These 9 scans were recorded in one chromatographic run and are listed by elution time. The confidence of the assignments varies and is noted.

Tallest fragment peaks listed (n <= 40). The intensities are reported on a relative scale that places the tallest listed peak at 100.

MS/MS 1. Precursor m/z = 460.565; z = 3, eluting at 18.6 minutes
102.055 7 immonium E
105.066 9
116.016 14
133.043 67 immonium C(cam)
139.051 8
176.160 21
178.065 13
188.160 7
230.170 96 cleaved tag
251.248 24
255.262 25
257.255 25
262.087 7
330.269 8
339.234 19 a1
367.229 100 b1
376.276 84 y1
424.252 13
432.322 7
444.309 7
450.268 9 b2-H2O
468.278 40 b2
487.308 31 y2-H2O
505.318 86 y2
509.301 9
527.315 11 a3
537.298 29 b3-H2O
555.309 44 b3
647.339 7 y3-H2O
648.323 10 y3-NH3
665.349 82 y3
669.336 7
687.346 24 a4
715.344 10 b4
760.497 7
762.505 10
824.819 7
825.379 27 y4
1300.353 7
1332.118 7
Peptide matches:
1) [TMT6plex]-HTSC[Carbamidomethyl]C[Carbamidomethyl]EK[TMT6plex] (99%)
Monoisotopic mass: 1378.6739 Da
Cleavage: one end was not made by the enzyme

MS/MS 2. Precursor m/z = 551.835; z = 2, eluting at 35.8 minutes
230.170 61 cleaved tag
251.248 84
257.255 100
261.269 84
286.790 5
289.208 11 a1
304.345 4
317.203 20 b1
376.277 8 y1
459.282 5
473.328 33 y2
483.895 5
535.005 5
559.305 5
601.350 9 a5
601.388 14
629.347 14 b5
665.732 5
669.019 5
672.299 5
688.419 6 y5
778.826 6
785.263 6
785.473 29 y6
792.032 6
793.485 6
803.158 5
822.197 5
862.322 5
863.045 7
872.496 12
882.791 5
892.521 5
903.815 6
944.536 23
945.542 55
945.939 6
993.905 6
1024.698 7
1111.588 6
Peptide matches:
1) [TMT6plex]-SPGGTPK[TMT6plex] with an M+1 precursor (90%)
Monoisotopic mass: 1100.6596 Da

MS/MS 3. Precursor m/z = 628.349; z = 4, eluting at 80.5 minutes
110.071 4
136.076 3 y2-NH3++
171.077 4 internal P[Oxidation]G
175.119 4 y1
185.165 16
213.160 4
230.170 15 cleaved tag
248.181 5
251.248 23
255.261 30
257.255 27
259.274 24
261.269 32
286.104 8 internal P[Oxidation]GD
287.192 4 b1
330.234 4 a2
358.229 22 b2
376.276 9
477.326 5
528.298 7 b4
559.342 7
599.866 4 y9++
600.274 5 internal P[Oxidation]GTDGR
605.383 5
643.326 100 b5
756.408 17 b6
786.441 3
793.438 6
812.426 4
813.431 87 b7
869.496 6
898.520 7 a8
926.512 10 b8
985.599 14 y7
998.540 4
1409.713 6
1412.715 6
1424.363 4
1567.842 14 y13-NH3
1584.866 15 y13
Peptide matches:
1) [TMT6plex]-GAP[Oxidation]GDLGLP[Oxidation]GTDGRP[Oxidation]GIK[TMT6plex]GP[Oxidation]R (75%)
2) another sequence or form (25%)

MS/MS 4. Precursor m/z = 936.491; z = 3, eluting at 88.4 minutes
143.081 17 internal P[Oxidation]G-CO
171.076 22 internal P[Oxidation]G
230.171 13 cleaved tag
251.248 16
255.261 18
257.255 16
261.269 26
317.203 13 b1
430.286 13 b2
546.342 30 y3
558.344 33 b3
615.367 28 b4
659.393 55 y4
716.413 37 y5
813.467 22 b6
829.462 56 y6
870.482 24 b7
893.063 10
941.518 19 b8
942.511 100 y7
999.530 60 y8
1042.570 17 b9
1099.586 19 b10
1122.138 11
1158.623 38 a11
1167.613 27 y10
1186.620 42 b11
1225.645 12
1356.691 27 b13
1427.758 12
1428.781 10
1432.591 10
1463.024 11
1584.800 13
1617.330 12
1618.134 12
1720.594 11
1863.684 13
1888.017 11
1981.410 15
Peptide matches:
1) [TMT6plex]-SIQGPTGATGSP[Oxidation]GVQGPAGP[Oxidation]P[Oxidation]GP[Oxidation]P[Oxidation]GK[TMT6plex] (75%)
2) another sequence or form (25%)

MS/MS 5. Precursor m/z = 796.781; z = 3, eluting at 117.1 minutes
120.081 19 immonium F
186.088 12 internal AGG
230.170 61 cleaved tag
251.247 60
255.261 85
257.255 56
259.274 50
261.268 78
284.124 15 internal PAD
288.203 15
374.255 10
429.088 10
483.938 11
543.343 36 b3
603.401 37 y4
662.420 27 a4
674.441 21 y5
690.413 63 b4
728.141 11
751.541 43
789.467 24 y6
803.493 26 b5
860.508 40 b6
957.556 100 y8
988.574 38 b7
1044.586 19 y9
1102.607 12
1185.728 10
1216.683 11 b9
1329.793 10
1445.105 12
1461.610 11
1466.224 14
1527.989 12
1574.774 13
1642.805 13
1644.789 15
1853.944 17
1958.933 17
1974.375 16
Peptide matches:
1) K[TMT6plex]GQFIGQIDAGSPADAGGLK[TMT6plex] (98%)
Monoisotopic mass: 2387.3215 Da
From protein: Na(+)/H(+) exchange regulatory cofactor NHE-RF1 (MGAL_10B090183, A0A8B6EU84)

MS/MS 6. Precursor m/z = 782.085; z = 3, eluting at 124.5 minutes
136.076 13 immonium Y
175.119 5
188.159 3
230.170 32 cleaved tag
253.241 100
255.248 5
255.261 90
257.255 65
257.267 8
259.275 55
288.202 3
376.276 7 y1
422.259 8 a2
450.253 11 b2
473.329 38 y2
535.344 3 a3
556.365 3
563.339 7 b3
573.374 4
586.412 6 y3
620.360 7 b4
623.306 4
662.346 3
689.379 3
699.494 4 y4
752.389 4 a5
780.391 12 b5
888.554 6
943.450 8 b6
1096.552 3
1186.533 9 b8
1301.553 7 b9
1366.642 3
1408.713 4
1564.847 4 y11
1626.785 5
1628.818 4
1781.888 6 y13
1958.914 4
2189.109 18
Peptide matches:
1) [TMT6plex]-GYIGC[Carbamidomethyl]YQDDSTRILPK[TMT6plex] (99%)
Monoisotopic mass: 2343.2299 Da
From protein: Uncharacterized protein (MGAL_10B087351, A0A8B6F008)
Cleavage: one end was not made by the enzyme

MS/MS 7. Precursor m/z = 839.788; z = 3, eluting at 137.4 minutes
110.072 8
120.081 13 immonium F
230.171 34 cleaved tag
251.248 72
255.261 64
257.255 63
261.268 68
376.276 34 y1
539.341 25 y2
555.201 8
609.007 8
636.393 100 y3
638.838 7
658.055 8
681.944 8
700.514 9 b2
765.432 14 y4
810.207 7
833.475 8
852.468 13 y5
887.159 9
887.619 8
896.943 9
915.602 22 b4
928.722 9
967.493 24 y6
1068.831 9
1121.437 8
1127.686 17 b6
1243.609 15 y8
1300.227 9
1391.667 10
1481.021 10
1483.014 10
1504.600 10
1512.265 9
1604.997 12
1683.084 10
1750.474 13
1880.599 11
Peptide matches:
1) [TMT6plex]-K[TMT6plex]ITNPDFFEDSEPYK[TMT6plex] (75%)
2) another sequence or form (25%)

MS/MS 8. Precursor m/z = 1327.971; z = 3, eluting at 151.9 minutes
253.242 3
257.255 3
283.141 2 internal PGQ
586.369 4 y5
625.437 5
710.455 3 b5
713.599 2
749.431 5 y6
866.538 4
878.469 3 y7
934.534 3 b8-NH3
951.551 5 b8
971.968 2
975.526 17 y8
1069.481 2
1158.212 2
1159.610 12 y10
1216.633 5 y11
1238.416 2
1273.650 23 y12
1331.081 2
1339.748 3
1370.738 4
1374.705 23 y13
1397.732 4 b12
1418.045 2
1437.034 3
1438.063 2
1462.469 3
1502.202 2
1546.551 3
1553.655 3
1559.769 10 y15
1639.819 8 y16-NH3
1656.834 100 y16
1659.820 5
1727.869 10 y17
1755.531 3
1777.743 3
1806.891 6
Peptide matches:
1) [TMT6plex]-RGPIGPSGP[Oxidation]P[Oxidation]GYC[Carbamidomethyl]EFC[Carbamidomethyl]NFAPGQTGGP[Oxidation]APEYIQLGR (35%)
2) another sequence or form (65%)

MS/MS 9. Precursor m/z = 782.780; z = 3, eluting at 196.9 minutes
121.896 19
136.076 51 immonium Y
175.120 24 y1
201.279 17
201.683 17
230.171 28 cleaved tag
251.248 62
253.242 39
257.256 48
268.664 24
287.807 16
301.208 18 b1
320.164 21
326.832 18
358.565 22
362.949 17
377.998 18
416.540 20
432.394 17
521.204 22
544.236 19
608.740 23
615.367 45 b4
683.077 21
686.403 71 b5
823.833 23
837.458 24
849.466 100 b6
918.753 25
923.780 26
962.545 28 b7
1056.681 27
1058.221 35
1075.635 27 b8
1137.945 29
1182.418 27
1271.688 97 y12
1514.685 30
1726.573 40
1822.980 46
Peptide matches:
1) [TMT6plex]-ALNSAYILN[Deamidated]GLQVSVVGLER (65%)
2) another sequence or form (35%)

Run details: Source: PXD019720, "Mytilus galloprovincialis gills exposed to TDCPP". Organism of origin: Mytilus galloprovincialis. Sample details: run type: fraction series; material: gills; mixed conditions: control, solvent control (acetone) and TDCPP 10 µg/L at 7 and 28 days; extract: high pH reversed-phase peptide fraction; fraction: fraction 5. The peptides come from proteins digested with trypsin. MS/MS acquired on LTQ Orbitrap Elite.